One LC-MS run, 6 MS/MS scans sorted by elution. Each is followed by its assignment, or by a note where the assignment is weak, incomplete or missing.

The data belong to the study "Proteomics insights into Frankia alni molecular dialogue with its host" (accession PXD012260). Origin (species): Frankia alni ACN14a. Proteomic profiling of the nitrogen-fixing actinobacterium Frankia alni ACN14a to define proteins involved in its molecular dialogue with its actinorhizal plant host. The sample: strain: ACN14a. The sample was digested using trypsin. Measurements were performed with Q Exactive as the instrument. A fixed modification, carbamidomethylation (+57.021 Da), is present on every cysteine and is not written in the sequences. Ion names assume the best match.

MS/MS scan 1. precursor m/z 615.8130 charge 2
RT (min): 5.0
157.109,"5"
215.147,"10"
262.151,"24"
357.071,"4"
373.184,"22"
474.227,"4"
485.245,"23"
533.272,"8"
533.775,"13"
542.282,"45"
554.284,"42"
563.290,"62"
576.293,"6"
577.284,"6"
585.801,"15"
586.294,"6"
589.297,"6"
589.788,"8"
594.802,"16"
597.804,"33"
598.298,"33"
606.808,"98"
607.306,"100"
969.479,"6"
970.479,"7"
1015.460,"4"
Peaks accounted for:
  262.151 y2+ +RS
  474.227 y4+ +PD
  373.184 b3+ +RTD
  969.479 b8+
  485.245 b8++
  563.290 b9++ +R
  554.284 b9-H2O++
  606.808 precursor-H2O++
  607.306 precursor-NH3++
  970.479 b8+ 13C
Best match: RTDEVRPDRS, 0.90

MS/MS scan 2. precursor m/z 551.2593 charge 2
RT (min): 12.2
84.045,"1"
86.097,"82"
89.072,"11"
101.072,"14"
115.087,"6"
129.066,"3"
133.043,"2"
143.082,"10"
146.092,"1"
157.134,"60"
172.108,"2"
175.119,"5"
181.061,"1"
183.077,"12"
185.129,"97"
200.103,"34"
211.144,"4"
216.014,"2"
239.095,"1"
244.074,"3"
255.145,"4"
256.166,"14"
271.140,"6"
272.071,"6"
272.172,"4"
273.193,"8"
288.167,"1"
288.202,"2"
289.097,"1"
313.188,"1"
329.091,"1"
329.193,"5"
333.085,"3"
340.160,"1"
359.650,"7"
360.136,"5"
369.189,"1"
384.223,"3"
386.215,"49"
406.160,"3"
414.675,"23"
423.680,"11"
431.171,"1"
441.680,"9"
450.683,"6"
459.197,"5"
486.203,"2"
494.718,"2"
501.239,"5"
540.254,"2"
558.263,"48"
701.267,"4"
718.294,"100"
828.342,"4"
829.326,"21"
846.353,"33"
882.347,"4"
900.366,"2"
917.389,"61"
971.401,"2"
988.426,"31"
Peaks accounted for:
  175.119 y1+ +R
  272.172 y2+ +P
  329.193 y3+ +G
  386.215 y4+ +G
  501.239 y5+ +D
  558.263 y6+ +G
  718.294 y7+ +C
  359.650 y7++
  846.353 y8+ +Q
  423.680 y8++
  917.389 y9+ +A
  459.197 y9++
  988.426 y10+ +A
  494.718 y10++
  185.129 b2+ +IA
  256.166 b3+ +A
  384.223 b4+ +Q
  255.145 y2-NH3+
  369.189 y4-NH3+
  540.254 y6-H2O+
  701.267 y7-NH3+
  828.342 y8-H2O+
  829.326 y8-NH3+
  414.675 y8-H2O++
  900.366 y9-NH3+
  450.683 y9-NH3++
  971.401 y10-NH3+
  486.203 y10-NH3++
  157.134 a2+
  115.087 int. AA-CO
  143.082 int. AA
  172.108 int. AQ-CO
  200.103 int. AQ
  271.140 int. AAQ
  289.097 int. QC
  333.085 int. CGD
  360.136 int. AQC
  431.171 int. AAQC
  84.045 imm. Q-NH3
  86.097 imm. L/I
  101.072 imm. Q
  133.043 imm. C(cam)
Best match: IAAQCGDGGPR, 0.99

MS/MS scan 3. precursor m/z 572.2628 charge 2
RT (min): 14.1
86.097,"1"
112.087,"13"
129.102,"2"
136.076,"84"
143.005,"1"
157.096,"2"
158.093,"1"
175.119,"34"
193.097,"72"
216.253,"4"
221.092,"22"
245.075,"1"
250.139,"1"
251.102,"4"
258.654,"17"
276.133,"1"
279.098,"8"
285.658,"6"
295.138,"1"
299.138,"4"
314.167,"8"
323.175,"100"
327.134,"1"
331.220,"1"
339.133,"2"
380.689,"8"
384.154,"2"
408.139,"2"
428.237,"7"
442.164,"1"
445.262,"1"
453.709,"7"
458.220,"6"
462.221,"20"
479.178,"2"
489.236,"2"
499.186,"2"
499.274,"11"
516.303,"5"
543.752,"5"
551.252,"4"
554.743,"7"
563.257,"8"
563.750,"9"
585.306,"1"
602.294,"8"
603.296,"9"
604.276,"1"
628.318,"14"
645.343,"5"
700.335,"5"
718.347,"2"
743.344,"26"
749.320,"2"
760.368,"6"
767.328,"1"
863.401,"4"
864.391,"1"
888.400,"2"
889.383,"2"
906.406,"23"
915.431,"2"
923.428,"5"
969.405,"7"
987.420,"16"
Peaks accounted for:
  175.119 y1+ +R
  331.220 y2+ +R
  445.262 y3+ +N
  516.303 y4+ +A
  258.654 y4++
  645.343 y5+ +E
  323.175 y5++
  760.368 y6+ +D
  380.689 y6++
  923.428 y7+ +Y
  462.221 y7++
  543.752 y8++ +Y
  221.092 b2+ +GY
  384.154 b3+ +Y
  499.186 b4+ +D
  969.405 b8+
  158.093 y1-NH3+
  428.237 y3-NH3+
  499.274 y4-NH3+
  250.139 y4-NH3++
  628.318 y5-NH3+
  314.167 y5-H2O++
  743.344 y6-NH3+
  906.406 y7-NH3+
  453.709 y7-NH3++
  193.097 a2+
  563.257 precursor-H2O++
  563.750 precursor-NH3++
  245.075 int. DE
  251.102 int. YD-CO
  279.098 int. YD
  299.138 int. YY-CO
  327.134 int. YY
  408.139 int. YDE
  442.164 int. YYD
  479.178 int. YDEA
  112.087 imm. R-NH3
  136.076 imm. Y
Best match: GYYDEANRR, 0.99

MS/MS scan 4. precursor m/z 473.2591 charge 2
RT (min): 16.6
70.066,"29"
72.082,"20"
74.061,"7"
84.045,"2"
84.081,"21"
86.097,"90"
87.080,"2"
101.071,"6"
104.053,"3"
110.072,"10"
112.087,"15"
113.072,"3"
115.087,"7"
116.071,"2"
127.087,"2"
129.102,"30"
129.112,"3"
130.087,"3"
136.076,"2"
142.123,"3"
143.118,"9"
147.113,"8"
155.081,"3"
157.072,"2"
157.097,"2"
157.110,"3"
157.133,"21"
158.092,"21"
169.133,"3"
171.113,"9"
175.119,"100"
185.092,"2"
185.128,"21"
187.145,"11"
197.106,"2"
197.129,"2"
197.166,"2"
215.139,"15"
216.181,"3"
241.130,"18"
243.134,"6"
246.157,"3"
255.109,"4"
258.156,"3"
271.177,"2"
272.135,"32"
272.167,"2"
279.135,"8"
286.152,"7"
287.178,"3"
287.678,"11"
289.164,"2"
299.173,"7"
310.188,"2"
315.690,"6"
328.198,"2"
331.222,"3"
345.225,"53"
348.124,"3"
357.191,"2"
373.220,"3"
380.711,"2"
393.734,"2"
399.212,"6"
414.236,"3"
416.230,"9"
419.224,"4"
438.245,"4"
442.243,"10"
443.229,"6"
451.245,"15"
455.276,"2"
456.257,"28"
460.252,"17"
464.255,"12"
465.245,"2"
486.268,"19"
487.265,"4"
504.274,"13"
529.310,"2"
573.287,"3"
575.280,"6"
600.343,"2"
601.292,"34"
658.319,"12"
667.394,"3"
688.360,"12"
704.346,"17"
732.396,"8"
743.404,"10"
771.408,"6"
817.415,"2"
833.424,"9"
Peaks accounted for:
  175.119 y1+ +R
  345.225 y3+ +LG
  460.252 y4+ +D
  575.280 y5+ +D
  688.360 y6+ +I
  258.156 b2+ +RT
  486.268 b4+ +ID
  601.292 b5+ +D
  771.408 b7+ +LG
  157.110 y1-H2O+
  158.092 y1-NH3+
  328.198 y3-NH3+
  442.243 y4-H2O+
  443.229 y4-NH3+
  279.135 y5-H2O++
  241.130 b2-NH3+
  129.112 a1+
  743.404 a7+
  464.255 precursor-H2O++
  143.118 int. LG-CO
  171.113 int. LG
  187.145 int. TI-CO
  197.129 int. TI-H2O
  215.139 int. TI
  74.061 imm. T
  86.097 imm. L/I
  112.087 imm. R-NH3
Best match: RTIDDLGR, 0.60

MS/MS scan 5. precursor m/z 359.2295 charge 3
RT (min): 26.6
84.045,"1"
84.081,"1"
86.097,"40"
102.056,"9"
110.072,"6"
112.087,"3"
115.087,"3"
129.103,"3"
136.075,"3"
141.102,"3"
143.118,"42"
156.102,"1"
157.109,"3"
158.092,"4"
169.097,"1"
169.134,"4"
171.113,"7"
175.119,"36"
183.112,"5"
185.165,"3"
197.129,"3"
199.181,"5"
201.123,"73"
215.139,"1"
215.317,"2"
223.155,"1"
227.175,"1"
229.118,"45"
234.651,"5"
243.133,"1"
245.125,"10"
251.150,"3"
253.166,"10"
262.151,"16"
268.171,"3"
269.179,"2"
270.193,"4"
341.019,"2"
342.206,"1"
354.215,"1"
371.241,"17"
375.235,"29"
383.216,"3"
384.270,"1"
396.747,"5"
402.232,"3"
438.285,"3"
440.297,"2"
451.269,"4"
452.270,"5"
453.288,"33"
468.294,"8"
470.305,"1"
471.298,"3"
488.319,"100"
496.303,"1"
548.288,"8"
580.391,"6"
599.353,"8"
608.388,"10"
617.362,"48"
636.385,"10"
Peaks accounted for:
  175.119 y1+ +R
  371.241 y3+ +PV
  468.294 y4+ +P
  234.651 y4++
  636.385 y6+ +PA
  396.747 y7++ +R
  453.288 y8++ +L
  171.113 b2+ +GL
  440.297 b4+ +LR
  269.179 b5++ +P
  608.388 b6+ +A
  157.109 y1-H2O+
  158.092 y1-NH3+
  354.215 y3-NH3+
  451.269 y4-NH3+
  143.118 a2+
  580.391 a6+
  438.285 int. LRPA
  86.097 imm. L/I
  112.087 imm. R-NH3
Best match: GLLRPAPPVR, 0.99

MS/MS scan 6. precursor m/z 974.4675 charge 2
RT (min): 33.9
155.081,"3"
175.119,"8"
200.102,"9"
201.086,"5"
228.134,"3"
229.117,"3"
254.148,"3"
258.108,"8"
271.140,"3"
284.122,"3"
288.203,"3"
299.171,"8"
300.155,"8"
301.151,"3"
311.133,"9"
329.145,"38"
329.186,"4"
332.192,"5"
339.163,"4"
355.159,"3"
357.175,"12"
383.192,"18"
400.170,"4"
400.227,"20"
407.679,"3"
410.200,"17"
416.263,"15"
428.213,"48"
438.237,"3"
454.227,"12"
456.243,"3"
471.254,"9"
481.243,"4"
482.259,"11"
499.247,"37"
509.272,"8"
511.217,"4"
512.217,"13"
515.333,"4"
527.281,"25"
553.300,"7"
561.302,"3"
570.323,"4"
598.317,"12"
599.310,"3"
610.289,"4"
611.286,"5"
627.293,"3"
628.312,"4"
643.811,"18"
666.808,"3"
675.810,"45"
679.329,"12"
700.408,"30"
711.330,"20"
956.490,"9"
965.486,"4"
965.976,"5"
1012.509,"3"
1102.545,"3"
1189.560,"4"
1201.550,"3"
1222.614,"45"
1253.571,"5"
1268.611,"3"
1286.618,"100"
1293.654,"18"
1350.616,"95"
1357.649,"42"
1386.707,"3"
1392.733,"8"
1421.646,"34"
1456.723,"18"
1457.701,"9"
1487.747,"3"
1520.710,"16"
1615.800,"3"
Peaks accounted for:
  175.119 y1+ +R
  288.203 y2+ +I
  416.263 y4+ +GA
  515.333 y5+ +V
  700.408 y7+ +GQ
  1253.571 y12+
  1350.616 y13+ +P
  675.810 y13++
  1421.646 y14+ +A
  711.330 y14++
  1520.710 y15+ +V
  200.102 b3+ +AGA
  329.145 b4+ +E
  428.213 b5+ +V
  527.281 b6+ +V
  598.317 b7+ +A
  1189.560 y12-CH4SO+
  1286.618 y13-CH4SO+
  643.811 y13-CH4SO++
  666.808 y13-H2O++
  1357.649 y14-CH4SO+
  679.329 y14-CH4SO++
  1456.723 y15-CH4SO+
  311.133 b4-H2O+
  410.200 b5-H2O+
  509.272 b6-H2O+
  301.151 a4+
  570.323 a7+
  201.086 int. AE
  228.134 int. QV
  229.117 int. EV
  258.108 int. GAE
  300.155 int. AEV
  357.175 int. GAEV
Best match: AGAEVVAPSGM[Oxidation]M[Oxidation]DGQVGAIR, 0.99